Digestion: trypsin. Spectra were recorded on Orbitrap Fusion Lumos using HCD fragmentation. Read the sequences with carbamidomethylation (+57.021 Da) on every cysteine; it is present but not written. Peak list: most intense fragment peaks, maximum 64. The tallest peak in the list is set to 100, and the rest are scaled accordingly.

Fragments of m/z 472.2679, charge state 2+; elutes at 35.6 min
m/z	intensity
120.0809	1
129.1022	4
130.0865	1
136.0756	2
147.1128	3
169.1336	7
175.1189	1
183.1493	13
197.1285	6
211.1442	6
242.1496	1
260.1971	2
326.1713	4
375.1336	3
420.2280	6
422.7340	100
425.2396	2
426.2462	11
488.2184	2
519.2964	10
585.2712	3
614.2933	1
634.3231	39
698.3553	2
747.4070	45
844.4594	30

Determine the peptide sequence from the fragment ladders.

The precursor sits at m/z 472.2679 with charge 2+, so the neutral mass is 942.521 Da.

y fragments, read from the C-terminus, starting with one water and one proton (19.018):
y1 147.1128: +128.0950 = K
y2 260.1971: +113.0843 = L/I
y3 420.2280: +160.0309 = C(+57.02)
y4 519.2964: +99.0684 = V
y5 634.3231: +115.0267 = D
y6 747.4070: +113.0839 = L/I
y7 844.4594: +97.0524 = P
Subtract the last y ion from the whole peptide (MH+): 99.07 = V

In the b series, reading runs from the N-terminus and begins at a proton (1.007):
b2 197.1285: +196.1212 = a gap, perhaps P + V
b4 425.2396: +228.1111 = a gap, perhaps D + L/I, or E + V, or M + P

We match the spectrum to VPLDVCLK, calculated mass 942.521 Da. Note that the steps do not separate L from I.

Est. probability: 99%
What each peak is:
y(1): 147.11
y(2): 260.20
y(3): 420.23
y(4): 519.30
y(5): 634.32
y(6): 747.41
y(7): 844.46
y(7)(2+): 422.73
b(2): 197.13
b(4): 425.24
y(1)-H2O: 129.10
y(1)-NH3: 130.09
a(2): 169.13
int(PL-CO): 183.15
int(PL): 211.14
int(PLD): 326.17
int(DVC): 375.13
int(LDVC): 488.22
int(PLDVC): 585.27
int(PLDVCL): 698.36